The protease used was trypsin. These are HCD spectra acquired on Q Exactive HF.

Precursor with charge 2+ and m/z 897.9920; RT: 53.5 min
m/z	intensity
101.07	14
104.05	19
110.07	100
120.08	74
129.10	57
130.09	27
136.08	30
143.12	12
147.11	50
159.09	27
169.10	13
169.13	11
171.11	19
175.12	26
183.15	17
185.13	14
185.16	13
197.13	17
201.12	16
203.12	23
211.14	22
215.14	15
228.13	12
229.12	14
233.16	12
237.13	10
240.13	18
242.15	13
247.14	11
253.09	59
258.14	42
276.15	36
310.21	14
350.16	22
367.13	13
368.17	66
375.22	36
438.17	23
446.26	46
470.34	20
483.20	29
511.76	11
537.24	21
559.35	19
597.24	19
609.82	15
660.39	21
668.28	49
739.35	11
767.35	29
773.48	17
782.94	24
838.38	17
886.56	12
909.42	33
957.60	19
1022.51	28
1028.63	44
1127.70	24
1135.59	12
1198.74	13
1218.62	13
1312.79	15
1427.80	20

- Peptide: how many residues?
  Length: 17 residues.

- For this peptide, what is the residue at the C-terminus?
  Lysine [K].

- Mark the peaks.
  147.11 is y1+ +K; 276.15 is y2+ +E; 375.22 is y3+ +V; 446.26 is y4+ +A; 559.35 is y5+ +L; 660.39 is y6+ +T; 773.48 is y7+ +L; 886.56 is y8+ +L; 957.60 is y9+ +A; 1028.63 is y10+ +A; 1127.70 is y11+ +V; 1198.74 is y12+ +A; 1312.79 is y13+ +N; 1427.80 is y14+ +D; 782.94 is y15++ +H; 368.17 is b3+ +MVH; 483.20 is b4+ +D; 597.24 is b5+ +N; 668.28 is b6+ +A; 767.35 is b7+ +V; 838.38 is b8+ +A; 909.42 is b9+ +A; 1022.51 is b10+ +L; 511.76 is b10++; 1135.59 is b11+ +L; 129.10 is y1-H2O+; 130.09 is y1-NH3+; 258.14 is y2-H2O+; 350.16 is b3-H2O+; 1218.62 is b12-H2O+; 609.82 is b12-H2O++; 203.12 is a2+; 739.35 is a7+; 143.12 is int AV-CO; 171.11 is int AV; 185.13 is int AL; 197.13 is int LT-H2O; 201.12 is int VE-CO; 215.14 is int LT; 229.12 is int VE; 237.13 is int VH; 242.15 is int AVA; 253.09 is int HD; 367.13 is int HDN; 438.17 is int HDNA; 104.05 is M immonium; 110.07 is H immonium

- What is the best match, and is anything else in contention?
  MVHDNAVAALLTLAVEK (0.99)